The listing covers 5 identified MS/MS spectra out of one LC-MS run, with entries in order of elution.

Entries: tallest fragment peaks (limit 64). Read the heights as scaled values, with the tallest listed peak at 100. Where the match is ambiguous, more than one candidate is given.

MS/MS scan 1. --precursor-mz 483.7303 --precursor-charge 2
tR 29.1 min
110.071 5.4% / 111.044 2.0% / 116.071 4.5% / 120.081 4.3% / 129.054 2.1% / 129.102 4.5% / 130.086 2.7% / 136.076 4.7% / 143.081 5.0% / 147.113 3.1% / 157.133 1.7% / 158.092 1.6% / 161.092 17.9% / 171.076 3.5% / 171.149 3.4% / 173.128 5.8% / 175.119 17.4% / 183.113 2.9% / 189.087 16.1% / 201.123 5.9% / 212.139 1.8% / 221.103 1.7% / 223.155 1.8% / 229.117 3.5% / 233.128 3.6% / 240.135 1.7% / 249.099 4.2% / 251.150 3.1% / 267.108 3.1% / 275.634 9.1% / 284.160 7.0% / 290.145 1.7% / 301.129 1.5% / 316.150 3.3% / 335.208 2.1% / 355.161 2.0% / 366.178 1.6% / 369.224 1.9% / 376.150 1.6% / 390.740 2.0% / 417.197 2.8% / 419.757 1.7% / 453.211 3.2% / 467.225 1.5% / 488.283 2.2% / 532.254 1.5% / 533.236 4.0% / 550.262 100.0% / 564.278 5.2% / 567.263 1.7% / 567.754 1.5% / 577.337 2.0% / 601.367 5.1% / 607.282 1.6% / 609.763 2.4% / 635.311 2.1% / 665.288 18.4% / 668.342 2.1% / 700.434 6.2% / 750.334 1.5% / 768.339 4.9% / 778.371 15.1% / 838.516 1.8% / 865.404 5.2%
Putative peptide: TSLDPYDR
Estimated confidence: firm
Could also be: none found
Theoretical neutral mass: 965.4454 Da; Backbone bonds with an ion: 7 of 7
Matched peaks:
- Y immonium, 136.076
- y1-NH3, 158.092
- a2, 161.092
- b2-H2O, 171.076
- int SL-CO, 173.128
- y1, 175.119
- int SL-H2O, 183.113
- b2, 189.087
- int SL, 201.123
- int LD, 229.117
- y4(2+), 275.634
- b3-H2O, 284.160
- y2, 290.145
- int SLD, 316.150
- int DPY, 376.150
- b4, 417.197
- y3, 453.211
- y4-H2O, 532.254
- y4-NH3, 533.236
- y4, 550.262
- y5, 665.288
- y6, 778.371
- y7, 865.404

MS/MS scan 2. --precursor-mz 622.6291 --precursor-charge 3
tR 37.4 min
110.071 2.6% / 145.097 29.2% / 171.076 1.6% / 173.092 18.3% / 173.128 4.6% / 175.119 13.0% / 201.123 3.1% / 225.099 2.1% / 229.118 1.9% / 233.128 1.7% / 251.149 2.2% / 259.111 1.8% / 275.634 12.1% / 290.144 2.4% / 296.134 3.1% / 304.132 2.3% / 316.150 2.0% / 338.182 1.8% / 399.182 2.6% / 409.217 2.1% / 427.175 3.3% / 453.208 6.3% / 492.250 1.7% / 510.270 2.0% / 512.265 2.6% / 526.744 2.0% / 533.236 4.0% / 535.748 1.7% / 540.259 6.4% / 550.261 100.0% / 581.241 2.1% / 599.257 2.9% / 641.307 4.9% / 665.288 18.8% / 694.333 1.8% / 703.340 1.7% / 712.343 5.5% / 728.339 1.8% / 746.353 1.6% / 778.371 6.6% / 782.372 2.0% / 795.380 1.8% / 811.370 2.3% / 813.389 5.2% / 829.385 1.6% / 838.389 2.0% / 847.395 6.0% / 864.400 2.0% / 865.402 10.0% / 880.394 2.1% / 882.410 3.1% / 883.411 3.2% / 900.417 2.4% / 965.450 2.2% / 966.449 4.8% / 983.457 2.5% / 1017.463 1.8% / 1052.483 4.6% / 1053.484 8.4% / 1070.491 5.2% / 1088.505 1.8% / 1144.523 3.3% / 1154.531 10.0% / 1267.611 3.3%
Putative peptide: TAMASHLTSTSLDPYDR
Estimated confidence: firm
Could also be: none found
Theoretical neutral mass: 1864.8625 Da; Backbone bonds with an ion: 14 of 16
Matched peaks:
- H immonium, 110.071
- a2, 145.097
- b2, 173.092
- int SL-CO, 173.128
- y1, 175.119
- int SL, 201.123
- int SH, 225.099
- int LD, 229.118
- int HL, 251.149
- y4(2+), 275.634
- y2, 290.144
- int ASH, 296.134
- b3, 304.132
- int SLD, 316.150
- int SHL, 338.182
- int ASHL, 409.217
- int MASH, 427.175
- y3, 453.208
- y4-NH3, 533.236
- b11-H2O(2+), 535.748
- y4, 550.261
- b6, 599.257
- y5, 665.288
- b7-H2O, 694.333
- b7, 712.343
- y13(2+), 746.353
- y6, 778.371
- b8-H2O, 795.380
- b8, 813.389
- y15-H2O(2+), 838.389
- y15(2+), 847.395
- y7, 865.402
- b9-H2O, 882.410
- b9-H2O+i, 883.411
- b9, 900.417
- y8, 966.449
- b10-H2O, 983.457
- y9, 1053.484
- b11-H2O, 1070.491
- b11, 1088.505
- y10, 1154.531
- y11, 1267.611

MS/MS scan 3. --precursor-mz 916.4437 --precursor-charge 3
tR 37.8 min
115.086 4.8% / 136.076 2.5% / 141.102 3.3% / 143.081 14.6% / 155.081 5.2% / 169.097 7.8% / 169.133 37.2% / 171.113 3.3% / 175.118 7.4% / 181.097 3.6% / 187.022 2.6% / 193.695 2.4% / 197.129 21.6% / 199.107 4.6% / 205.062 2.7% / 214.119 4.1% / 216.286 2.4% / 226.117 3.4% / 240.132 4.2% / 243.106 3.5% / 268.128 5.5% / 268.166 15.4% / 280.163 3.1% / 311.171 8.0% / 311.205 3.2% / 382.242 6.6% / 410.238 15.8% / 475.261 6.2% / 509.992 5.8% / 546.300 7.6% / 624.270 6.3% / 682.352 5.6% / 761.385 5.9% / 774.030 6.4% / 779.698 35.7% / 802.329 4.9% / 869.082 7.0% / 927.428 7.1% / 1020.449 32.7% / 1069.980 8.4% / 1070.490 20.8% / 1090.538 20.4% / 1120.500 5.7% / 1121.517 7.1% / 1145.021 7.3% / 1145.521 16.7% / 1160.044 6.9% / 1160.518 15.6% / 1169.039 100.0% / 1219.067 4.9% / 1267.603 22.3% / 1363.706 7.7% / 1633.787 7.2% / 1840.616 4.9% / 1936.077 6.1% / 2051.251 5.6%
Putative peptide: (ac)-TAPVPTVGEGYGYGHESELSQASAAAR
Estimated confidence: good
Could also be: none found
Theoretical neutral mass: 2746.2835 Da; Backbone bonds with an ion: 11 of 26
Matched peaks:
- Y immonium, 136.076
- y1, 175.118
- int AAA, 214.119
- int APV, 268.166
- y5, 475.261
- y6, 546.300
- y8, 761.385
- y18(2+), 927.428
- y20(2+), 1020.449
- y21(2+), 1069.980
- y21(2+)+i, 1070.490
- y11, 1090.538
- y22(2+), 1120.500
- y23-H2O(2+), 1160.044
- y23-NH3(2+), 1160.518
- y23(2+), 1169.039
- y16, 1633.787

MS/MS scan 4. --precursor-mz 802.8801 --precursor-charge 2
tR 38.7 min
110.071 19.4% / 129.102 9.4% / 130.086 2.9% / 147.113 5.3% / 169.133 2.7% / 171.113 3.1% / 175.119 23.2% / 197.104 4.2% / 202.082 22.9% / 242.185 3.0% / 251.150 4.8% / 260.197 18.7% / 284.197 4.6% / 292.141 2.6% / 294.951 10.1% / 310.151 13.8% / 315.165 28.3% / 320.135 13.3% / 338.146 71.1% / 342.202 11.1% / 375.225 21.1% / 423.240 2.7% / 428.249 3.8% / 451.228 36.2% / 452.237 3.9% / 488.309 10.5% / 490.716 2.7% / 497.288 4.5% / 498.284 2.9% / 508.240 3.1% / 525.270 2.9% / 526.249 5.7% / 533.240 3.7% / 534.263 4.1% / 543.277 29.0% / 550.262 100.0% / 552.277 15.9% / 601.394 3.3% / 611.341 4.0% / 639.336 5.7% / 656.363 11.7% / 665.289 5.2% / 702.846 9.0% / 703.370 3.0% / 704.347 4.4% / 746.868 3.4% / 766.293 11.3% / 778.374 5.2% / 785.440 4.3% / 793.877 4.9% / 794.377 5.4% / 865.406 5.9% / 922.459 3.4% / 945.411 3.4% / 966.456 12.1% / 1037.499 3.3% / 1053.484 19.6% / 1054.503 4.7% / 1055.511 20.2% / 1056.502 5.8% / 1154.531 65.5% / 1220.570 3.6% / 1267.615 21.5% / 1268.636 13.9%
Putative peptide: (ac)-ASHLTSTSLDPYDR
Estimated confidence: firm
Could also be: none found
Theoretical neutral mass: 1603.7478 Da; Backbone bonds with an ion: 10 of 13
Matched peaks:
- H immonium, 110.071
- y1, 175.119
- int HL, 251.150
- a3, 310.151
- b3-H2O, 320.135
- b3, 338.146
- b4, 451.228
- y4-NH3, 533.240
- b5-H2O, 534.263
- y4, 550.262
- b5, 552.277
- y5, 665.289
- y12(2+), 702.846
- y6, 778.374
- precursor-H2O(2+), 793.877
- precursor-H2O(2+)+i, 794.377
- y7, 865.406
- b9-H2O, 922.459
- y8, 966.456
- y9, 1053.484
- y10, 1154.531
- y11, 1267.615

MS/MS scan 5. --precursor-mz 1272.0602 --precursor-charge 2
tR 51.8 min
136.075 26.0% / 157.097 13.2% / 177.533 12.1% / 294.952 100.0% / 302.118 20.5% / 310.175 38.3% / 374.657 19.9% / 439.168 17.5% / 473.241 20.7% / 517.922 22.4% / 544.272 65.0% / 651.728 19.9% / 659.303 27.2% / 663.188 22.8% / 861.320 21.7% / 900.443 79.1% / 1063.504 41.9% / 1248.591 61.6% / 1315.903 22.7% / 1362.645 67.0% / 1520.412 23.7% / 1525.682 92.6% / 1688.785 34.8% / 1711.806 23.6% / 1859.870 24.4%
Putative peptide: TMSYGDSLYYNNAYGALDAYYK
Estimated confidence: good
Could also be: none found
Theoretical neutral mass: 2542.0999 Da; Backbone bonds with an ion: 10 of 21
Matched peaks:
- Y immonium, 136.075
- b3-H2O, 302.118
- y2, 310.175
- y3, 473.241
- y4, 544.272
- y5, 659.303
- y8, 900.443
- y9, 1063.504
- y11, 1248.591
- y12, 1362.645
- y13, 1525.682
- y14, 1688.785

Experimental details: The analysed material came from Homo sapiens. Dissociation method: HCD.